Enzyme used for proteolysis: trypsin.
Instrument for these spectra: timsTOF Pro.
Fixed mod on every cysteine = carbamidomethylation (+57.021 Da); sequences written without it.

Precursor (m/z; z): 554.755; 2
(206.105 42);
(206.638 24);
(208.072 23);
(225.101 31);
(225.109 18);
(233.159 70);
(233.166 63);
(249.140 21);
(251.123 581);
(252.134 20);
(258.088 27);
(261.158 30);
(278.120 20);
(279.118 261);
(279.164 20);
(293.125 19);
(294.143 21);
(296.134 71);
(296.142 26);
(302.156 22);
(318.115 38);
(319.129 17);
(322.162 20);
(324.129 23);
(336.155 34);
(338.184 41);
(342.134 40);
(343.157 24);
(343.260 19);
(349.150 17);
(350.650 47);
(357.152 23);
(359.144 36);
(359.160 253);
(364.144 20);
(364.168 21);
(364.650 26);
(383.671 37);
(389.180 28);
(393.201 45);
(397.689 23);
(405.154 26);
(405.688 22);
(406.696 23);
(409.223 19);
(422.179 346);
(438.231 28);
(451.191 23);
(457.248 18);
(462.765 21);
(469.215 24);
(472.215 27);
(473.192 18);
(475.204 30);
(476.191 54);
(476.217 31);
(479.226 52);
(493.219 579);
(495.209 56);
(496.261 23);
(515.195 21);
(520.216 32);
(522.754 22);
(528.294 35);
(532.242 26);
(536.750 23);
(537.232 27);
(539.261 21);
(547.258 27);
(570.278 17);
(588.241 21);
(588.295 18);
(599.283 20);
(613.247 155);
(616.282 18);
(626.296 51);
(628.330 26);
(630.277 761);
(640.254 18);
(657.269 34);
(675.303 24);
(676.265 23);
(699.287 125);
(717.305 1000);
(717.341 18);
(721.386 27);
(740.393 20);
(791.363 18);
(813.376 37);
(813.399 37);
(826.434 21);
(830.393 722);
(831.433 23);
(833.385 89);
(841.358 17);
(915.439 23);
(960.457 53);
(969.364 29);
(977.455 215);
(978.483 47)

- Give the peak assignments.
  422.179 y3, 493.219 y4, 630.277 y5, 717.305 y6, 359.160 y6 2+, 830.393 y7, 977.455 y8, 279.118 b2, 479.226 b4, 616.282 b5, 405.154 y3-NH3, 475.204 y4-H2O, 476.191 y4-NH3, 613.247 y5-NH3, 699.287 y6-H2O, 350.650 y6-NH3 2+, 813.376 y7-NH3, 406.696 y7-H2O 2+, 251.123 a2, 588.295 a5, 233.166 internal FL-CO, 261.158 internal FL, 296.134 internal SHA, 338.184 internal LSH

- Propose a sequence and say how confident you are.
  1. MFLSHASCR, probability 0.99

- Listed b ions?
  b2, b4 and b5.